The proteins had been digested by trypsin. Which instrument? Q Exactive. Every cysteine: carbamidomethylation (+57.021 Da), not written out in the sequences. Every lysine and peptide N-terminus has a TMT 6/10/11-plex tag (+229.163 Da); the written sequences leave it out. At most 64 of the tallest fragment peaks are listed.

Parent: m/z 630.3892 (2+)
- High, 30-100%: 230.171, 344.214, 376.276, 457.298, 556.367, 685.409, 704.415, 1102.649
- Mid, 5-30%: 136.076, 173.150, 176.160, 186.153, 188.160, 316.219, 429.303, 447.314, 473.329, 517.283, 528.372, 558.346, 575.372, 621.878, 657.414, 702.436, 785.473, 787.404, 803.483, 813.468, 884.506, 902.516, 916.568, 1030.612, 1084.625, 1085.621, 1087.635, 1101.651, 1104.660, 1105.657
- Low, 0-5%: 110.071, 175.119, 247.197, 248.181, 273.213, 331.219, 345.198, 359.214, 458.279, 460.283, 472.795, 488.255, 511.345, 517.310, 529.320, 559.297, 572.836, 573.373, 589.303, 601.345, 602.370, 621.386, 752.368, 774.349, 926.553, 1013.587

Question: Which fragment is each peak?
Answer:
| m/z | ion |
|---|---|
| 376.276 | y(1) +K |
| 447.314 | y(2) +A |
| 575.372 | y(3) +Q |
| 704.415 | y(4) +E |
| 803.483 | y(5) +V |
| 916.568 | y(6) +L |
| 344.214 | b(1) +N |
| 457.298 | b(2) +L |
| 556.367 | b(3) +V |
| 685.409 | b(4) +E |
| 813.468 | b(5) +Q |
| 884.506 | b(6) +A |
| 558.346 | y(3)-NH3 |
| 785.473 | y(5)-H2O |
| 316.219 | a(1) |
| 429.303 | a(2) |
| 528.372 | a(3) |
| 657.414 | a(4) |
| 621.386 | precursor-H2O²⁺ |
| 621.878 | precursor-NH3²⁺ |
| 230.171 | intact tag |

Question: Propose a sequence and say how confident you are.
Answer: NLVEQAK (confidence 99%)

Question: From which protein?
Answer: Pyruvate decarboxylase isozyme 1 (PDC1, P06169), residues 548 to 554.